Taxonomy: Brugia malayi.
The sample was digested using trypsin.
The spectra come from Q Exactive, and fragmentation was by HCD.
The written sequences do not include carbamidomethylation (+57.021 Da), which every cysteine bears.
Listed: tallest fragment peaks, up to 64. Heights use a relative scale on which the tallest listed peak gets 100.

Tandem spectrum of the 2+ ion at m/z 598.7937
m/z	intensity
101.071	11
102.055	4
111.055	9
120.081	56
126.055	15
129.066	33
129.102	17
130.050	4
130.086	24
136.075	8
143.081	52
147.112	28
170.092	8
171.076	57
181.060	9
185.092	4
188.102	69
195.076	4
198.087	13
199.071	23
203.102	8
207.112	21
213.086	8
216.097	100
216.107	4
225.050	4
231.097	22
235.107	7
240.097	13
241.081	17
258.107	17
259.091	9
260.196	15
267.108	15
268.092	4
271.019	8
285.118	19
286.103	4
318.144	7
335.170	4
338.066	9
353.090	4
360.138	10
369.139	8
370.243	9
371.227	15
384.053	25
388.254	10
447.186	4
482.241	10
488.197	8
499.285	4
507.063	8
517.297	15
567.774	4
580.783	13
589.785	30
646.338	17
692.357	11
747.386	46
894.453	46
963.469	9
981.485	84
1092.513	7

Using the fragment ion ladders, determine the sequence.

Neutral mass 1195.573 Da (precursor m/z 598.7937, 2+).

From a start of water plus a proton (19.018), the y ions read from the C-terminal end:
y1 147.112: +128.094 = K
y2 260.196: +113.084 = L/I
y3 388.254: +128.058 = Q
y4 517.297: +129.043 = E
y5 646.338: +129.041 = E
y6 747.386: +101.048 = T
y7 894.453: +147.067 = F
y8 981.485: +87.032 = S
How far from the last y ion to MH+? 215.10 = a gap, perhaps N + T, or Q + S

The steps fix [215.10 Da]SFTEEQLK, where a mass stands for residues that they leave open. I and L are not distinguished.

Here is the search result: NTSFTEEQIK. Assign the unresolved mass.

NT weighs 215.091, for the gap of 215.10.
Whole peptide: calculated 1195.572 Da, measured 1195.573.

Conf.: 99%
Ion assignments: 101.071 -> imm Q | 102.055 -> imm E | 120.081 -> imm F | 129.102 -> y1-H2O | 130.086 -> y1-NH3 | 147.112 -> y1 | 188.102 -> a2 | 198.087 -> b2-H2O | 199.071 -> b2-NH3 | 203.102 -> int(TE-CO) | 207.112 -> int(SF-CO) | 213.086 -> int(TE-H2O) | 216.097 -> b2 | 231.097 -> int(TE) | 235.107 -> int(SF) | 240.097 -> int(EQ-H2O) | 241.081 -> int(EE-H2O) | 258.107 -> int(EQ) | 259.091 -> int(EE) | 260.196 -> y2 | 285.118 -> b3-H2O | 286.103 -> b3-NH3 | 360.138 -> int(TEE) | 370.243 -> y3-H2O | 371.227 -> y3-NH3 | 388.254 -> y3 | 482.241 -> y8-H2O²⁺ | 488.197 -> int(TEEQ) | 499.285 -> y4-H2O | 517.297 -> y4 | 589.785 -> precursor-H2O²⁺ | 646.338 -> y5 | 747.386 -> y6 | 894.453 -> y7 | 963.469 -> y8-H2O | 981.485 -> y8